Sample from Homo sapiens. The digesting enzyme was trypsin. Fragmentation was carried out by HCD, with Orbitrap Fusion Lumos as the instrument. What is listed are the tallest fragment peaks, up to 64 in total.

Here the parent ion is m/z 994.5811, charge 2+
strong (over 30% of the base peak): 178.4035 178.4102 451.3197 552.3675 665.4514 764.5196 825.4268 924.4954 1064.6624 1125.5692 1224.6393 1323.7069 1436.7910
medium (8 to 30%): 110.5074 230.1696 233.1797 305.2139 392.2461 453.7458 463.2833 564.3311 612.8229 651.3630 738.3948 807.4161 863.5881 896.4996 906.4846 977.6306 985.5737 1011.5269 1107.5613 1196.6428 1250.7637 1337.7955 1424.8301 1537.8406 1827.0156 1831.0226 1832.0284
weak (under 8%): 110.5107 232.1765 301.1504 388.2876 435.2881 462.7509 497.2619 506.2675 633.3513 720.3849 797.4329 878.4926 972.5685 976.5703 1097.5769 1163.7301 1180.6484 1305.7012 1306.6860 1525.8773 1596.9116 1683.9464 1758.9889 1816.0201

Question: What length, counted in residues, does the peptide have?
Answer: A total of 14 residues.

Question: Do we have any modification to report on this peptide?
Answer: Yes, a TMTpro tag on the N-terminus and a TMTpro tag on K14.

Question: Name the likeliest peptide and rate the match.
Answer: (+304.21)-SATSSSVSNVVITK(+304.21)
Conf.: 0.99
Alternative assignments: nothing close

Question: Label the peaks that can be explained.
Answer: 451.3197 [y1 +K(+304.21)] | 552.3675 [y2 +T] | 665.4514 [y3 +I] | 764.5196 [y4 +V] | 863.5881 [y5 +V] | 977.6306 [y6 +N] | 1064.6624 [y7 +S] | 1163.7301 [y8 +V] | 1250.7637 [y9 +S] | 1337.7955 [y10 +S] | 1424.8301 [y11 +S] | 1525.8773 [y12 +T] | 1596.9116 [y13 +A] | 392.2461 [b1 +(+304.21)-S] | 463.2833 [b2 +A] | 564.3311 [b3 +T] | 651.3630 [b4 +S] | 738.3948 [b5 +S] | 825.4268 [b6 +S] | 924.4954 [b7 +V] | 1011.5269 [b8 +S] | 1125.5692 [b9 +N] | 1224.6393 [b10 +V] | 1323.7069 [b11 +V] | 1436.7910 [b12 +I] | 1537.8406 [b13 +T] | 633.3513 [b4-H2O] | 720.3849 [b5-H2O] | 807.4161 [b6-H2O] | 906.4846 [b7-H2O] | 1107.5613 [b9-H2O] | 1305.7012 [b11-H2O] | 1306.6860 [b11-NH3] | 435.2881 [a2] | 797.4329 [a6] | 896.4996 [a7] | 1097.5769 [a9] | 1196.6428 [a10] | 985.5737 [prec-H2O++] | 301.1504 [VSN internal] | 305.2139 [tag ion]

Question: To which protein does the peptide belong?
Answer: Epidermal growth factor receptor substrate 15 (EPS15, P42566), residues 741 to 754.

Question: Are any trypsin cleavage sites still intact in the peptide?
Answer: Missed cleavages: none.

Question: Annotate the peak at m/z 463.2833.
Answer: m/z 463.2833: b2, the first 2 residues (SA), charge 1+.